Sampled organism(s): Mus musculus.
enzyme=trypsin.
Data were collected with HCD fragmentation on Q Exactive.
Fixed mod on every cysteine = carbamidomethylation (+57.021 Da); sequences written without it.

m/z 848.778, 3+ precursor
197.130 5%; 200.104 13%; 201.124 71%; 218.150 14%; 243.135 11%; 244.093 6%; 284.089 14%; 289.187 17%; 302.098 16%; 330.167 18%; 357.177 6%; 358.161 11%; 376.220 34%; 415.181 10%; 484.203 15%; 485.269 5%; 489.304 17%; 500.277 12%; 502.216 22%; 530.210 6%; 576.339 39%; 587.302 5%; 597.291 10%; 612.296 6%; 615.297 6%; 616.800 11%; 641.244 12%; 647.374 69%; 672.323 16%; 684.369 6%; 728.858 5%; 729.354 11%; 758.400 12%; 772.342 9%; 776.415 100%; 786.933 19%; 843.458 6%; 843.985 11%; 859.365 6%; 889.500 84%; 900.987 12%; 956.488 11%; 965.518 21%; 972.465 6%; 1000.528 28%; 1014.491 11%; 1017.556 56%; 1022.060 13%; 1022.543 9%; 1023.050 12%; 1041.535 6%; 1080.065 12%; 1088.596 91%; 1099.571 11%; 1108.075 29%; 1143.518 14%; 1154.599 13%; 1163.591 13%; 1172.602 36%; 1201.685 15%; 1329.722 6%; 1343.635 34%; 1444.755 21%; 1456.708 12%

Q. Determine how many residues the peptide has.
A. Peptide length = 24 residues.

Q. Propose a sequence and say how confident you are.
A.
* SLEGDLEDLKDQIAQLEASLSAAK 99%

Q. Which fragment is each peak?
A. 776.415 [y8]; 1088.596 [y11]; 889.500 [y9]; 201.124 [b2]; 647.374 [y7]; 1017.556 [y10]; 576.339 [y6]; 1172.602 [y22++]; 376.220 [y4]; 1343.635 [b12]; 1108.075 [y21++]; 1000.528 [y10-NH3]; 502.216 [b5]; 1444.755 [y14]; 965.518 [y18++]; 786.933 [y15++]; 330.167 [b3]; 489.304 [y5]; 289.187 [y3]; 672.323 [b12++]; 302.098 [internal EGD]; 1201.685 [y12]; 484.203 [b5-H2O]; 284.089 [internal EGD-H2O]; 218.150 [y2]; 1022.060 [y19++]; 1163.591 [y22-H2O++]; 200.104 [internal AQ]; 900.987 [y17++]; 500.277 [y10-H2O++]; 758.400 [y8-H2O]; 1456.708 [b13]; 1099.571 [y21-NH3++]; 243.135 [internal LE]; 358.161 [internal DLE]; 597.291 [b6-H2O]; 415.181 [internal LEGD]; 859.365 [b8]; 357.177 [internal DQI]; 244.093 [internal DQ]; 972.465 [b9]; 1329.722 [y13]; 615.297 [b6]; 587.302 [a6]; 485.269 [internal LKDQ]; 728.858 [b13++]